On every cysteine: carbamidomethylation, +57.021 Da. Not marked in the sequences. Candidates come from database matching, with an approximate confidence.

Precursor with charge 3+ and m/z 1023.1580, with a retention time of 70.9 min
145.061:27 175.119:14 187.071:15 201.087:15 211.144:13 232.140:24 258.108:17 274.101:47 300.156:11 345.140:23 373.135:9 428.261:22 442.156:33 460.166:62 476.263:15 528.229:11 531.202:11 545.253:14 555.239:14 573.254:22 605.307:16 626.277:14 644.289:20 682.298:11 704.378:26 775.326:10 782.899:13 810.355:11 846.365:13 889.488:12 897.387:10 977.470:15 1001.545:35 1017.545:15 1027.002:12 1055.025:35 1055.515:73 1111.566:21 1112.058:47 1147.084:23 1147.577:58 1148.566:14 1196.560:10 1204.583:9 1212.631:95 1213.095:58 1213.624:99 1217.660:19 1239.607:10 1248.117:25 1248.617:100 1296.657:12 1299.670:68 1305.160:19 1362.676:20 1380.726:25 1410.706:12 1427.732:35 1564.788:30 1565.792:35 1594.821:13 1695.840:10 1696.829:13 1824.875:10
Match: SGEADIAMAIGVEQMHQSPNPTVVEMIGR (prob. 99%)
Precursor mass error: -1.7 ppm
Order not shown by the fragments: S1-G2, G11-Q14, P19-N20, P21-V23, M26-I27
Peak annotations:
m/z 145.06: b2
m/z 175.12: y1
m/z 187.07: internal-GE
m/z 201.09: internal-EA
m/z 232.14: y2
m/z 258.11: internal-EQ
m/z 274.10: b3
m/z 300.16: internal-ADI
m/z 345.14: b4
m/z 373.14: internal-GEAD
m/z 442.16: b5-H2O
m/z 460.17: b5
m/z 476.26: y4
m/z 545.25: a6
m/z 555.24: b6-H2O
m/z 573.25: b6
m/z 605.31: y5
m/z 626.28: b7-H2O
m/z 644.29: b7
m/z 704.38: y6
m/z 775.33: b8
m/z 782.90: y14 2+
m/z 846.37: b9
m/z 1001.55: y9
m/z 1055.03: y19 2+
m/z 1111.57: y20 2+
m/z 1147.08: y21 2+
m/z 1147.58: y21 2+ isotope
m/z 1212.63: y11
m/z 1213.62: y11 isotope
m/z 1239.61: y23-NH3 2+
m/z 1248.12: y23 2+
m/z 1299.67: y12
m/z 1410.71: y13-NH3
m/z 1427.73: y13
m/z 1564.79: y14
m/z 1565.79: y14 isotope
m/z 1695.84: y15
m/z 1696.83: y15 isotope

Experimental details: Conditions of this sample: organism: Metallosphaera javensis and Candidatus Micrarchaeota ARM-1; material: whole cells; treatment: co-culture with symbiont ARM-1. The digestion used trypsin. These are HCD spectra acquired on Orbitrap Exploris 480.